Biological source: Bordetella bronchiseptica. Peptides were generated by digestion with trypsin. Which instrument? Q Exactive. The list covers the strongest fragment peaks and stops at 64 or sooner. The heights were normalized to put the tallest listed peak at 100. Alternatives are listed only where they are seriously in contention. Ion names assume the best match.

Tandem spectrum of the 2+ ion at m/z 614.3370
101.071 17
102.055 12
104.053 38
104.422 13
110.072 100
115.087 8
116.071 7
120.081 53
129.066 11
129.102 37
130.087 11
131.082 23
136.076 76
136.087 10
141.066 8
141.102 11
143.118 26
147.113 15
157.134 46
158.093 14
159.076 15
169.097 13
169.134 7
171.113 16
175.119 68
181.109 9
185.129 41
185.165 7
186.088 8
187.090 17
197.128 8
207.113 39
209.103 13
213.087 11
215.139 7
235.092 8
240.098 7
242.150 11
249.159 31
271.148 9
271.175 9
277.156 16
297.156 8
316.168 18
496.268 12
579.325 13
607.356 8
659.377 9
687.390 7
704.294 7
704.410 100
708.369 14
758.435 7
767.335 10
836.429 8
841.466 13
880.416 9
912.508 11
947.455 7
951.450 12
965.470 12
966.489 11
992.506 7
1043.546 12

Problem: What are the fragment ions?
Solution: 175.12 [y1]; 607.36 [y5]; 704.41 [y6]; 841.47 [y7]; 912.51 [y8]; 1043.55 [y9]; 185.13 [b2]; 316.17 [b3]; 158.09 [y1-NH3]; 271.18 [y2-NH3]; 157.13 [a2]; 141.10 [int PA-CO]; 169.10 [int PA]; 181.11 [int AH-CO]; 197.13 [int TL-H2O]; 209.10 [int AH]; 215.14 [int TL]; 104.05 [imm. M]; 110.07 [imm. H]; 120.08 [imm. F]

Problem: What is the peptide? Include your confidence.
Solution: ALMAHPAFTLR
Probability correct: 99%
Probable co-eluting peptide: MMEQEGLFSR (2+, m/z 614.28): 579.33 [y5]; 708.37 [y6]; 836.43 [y7]; 965.47 [y8]